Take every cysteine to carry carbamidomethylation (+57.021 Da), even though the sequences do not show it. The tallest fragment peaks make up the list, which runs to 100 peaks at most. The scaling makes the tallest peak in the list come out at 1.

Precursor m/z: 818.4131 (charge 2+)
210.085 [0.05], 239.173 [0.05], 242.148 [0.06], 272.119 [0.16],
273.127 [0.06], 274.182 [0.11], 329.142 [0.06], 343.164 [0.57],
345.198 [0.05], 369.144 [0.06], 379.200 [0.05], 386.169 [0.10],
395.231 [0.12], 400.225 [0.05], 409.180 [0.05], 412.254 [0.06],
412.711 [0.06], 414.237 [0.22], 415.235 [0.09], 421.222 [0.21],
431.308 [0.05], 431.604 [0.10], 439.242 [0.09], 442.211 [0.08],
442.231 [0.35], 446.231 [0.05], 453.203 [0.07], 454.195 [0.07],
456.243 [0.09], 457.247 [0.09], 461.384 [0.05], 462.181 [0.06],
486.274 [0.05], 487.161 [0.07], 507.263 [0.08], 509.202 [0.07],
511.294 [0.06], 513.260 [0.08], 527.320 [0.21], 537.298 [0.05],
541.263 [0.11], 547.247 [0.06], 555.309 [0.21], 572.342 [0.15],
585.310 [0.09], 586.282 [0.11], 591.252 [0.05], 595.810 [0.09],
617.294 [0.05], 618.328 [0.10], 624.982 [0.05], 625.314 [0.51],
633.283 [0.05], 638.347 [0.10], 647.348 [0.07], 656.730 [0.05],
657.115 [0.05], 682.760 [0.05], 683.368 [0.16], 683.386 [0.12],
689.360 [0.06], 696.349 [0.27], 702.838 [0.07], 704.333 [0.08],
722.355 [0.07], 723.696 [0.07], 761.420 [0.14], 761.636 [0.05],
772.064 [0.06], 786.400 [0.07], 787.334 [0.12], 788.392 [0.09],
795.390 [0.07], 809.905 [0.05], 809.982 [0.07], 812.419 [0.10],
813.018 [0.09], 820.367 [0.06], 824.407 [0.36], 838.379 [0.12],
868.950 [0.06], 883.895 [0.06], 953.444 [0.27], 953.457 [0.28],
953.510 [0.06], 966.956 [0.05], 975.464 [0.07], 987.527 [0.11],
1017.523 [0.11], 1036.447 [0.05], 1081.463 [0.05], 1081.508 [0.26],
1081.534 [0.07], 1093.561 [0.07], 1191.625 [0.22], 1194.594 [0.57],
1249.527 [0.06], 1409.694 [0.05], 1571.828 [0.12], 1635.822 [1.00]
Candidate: AVGDVLQEQAGFM(ox)VR [99%]
Molecular formula: C70H114N20O23S; Monoisotopic mass: 1634.8086 Da; Precursor error: +1.8 ppm; Share of listed intensity explained: 50%; Bonds covered: 9 of 14; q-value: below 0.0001; Protein: Oxidoreductase (CCNA_01178, A0A0H3C6N8); Protein's organism: Caulobacter vibrioides; Neutral mass: 1634.812 Da
Labelled peaks: y2 (274.182); b4 (343.164); internal QEQ (386.169); y7++ (412.711); a5 (414.237); y3 (421.222); b5 (442.231); internal DVLQ (456.243); a6 (527.320); b6-H2O (537.298); y9++ (541.263); b6 (555.309); y5 (625.314); b7 (683.368); y6 (696.349); b8-NH3 (795.390); p-NH3++ (809.905); b8 (812.419); y7 (824.407); y8 (953.457); y9 (1081.508); y10 (1194.594); p (1635.822)

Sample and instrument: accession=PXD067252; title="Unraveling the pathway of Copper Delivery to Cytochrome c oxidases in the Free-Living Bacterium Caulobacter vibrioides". The sample material stems from Caulobacter vibrioides NA1000. Protein cleavage by trypsin. Acquired on timsTOF Pro.